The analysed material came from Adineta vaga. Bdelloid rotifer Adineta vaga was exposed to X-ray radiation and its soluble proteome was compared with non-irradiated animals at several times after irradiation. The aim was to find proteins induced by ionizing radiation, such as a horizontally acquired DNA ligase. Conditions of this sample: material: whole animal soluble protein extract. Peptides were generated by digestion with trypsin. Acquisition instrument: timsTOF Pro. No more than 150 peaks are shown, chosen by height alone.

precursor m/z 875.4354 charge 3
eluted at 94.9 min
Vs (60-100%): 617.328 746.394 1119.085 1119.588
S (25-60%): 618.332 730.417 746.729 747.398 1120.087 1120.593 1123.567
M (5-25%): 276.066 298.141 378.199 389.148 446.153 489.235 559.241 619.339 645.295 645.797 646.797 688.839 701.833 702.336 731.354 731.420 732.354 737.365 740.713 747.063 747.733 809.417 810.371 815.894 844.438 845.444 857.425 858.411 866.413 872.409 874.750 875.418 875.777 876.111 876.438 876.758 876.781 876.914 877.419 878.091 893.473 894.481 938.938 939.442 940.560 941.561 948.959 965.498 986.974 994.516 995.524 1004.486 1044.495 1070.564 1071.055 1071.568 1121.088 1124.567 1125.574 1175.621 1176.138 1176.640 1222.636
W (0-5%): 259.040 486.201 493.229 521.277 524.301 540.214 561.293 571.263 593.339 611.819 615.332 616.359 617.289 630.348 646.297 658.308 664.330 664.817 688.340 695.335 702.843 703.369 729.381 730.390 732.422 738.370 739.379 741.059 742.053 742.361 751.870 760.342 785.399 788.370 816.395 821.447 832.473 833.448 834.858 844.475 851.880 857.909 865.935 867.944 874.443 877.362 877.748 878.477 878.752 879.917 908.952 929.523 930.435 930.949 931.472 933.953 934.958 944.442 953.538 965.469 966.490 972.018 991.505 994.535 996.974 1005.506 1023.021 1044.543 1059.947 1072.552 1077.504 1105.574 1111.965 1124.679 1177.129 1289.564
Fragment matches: internal TYL at 378.199; internal SDQD at 446.153; internal VETY at 493.229; y10(2+) at 611.819; y5 at 617.328; y5 M+1 at 618.332; y5 M+2 at 619.339; b11(2+) at 645.295; b11(2+) M+1 at 645.797; b11(2+) M+2 at 646.297; b11(2+) M+3 at 646.797; b12(2+) at 701.833; b12(2+) M+1 at 702.336; b12(2+) M+2 at 702.843; y6 at 730.417; b6 at 731.354; y6 M+1 at 731.420; b6 M+1 at 732.354; y6 M+2 at 732.422; b13-H2O(2+) at 742.361; b14(2+) at 815.894; b14(2+) M+1 at 816.395; b7 at 844.438; b7 M+1 at 845.444; b15-H2O(2+) at 857.425; b15-NH3(2+) at 857.909; b15-NH3(2+) M+1 at 858.411; b15(2+) at 866.413; y7 at 893.473; y7 M+1 at 894.481; b8 at 931.472; b16-H2O(2+) at 938.938; b16-H2O(2+) M+1 at 939.442; y8 at 994.516; y8 M+1 at 995.524; b17(2+) at 1004.486; b18-NH3(2+) at 1044.495; y9-H2O at 1105.574; y9 at 1123.567; y9 M+1 at 1124.567; y9 M+2 at 1125.574; y10 at 1222.636; b11 at 1289.564
Call: FHFN[Deamidated]AIISDQDLVETYLPPFEK, medium, 75%
Precursor neutral mass: 2623.284 Da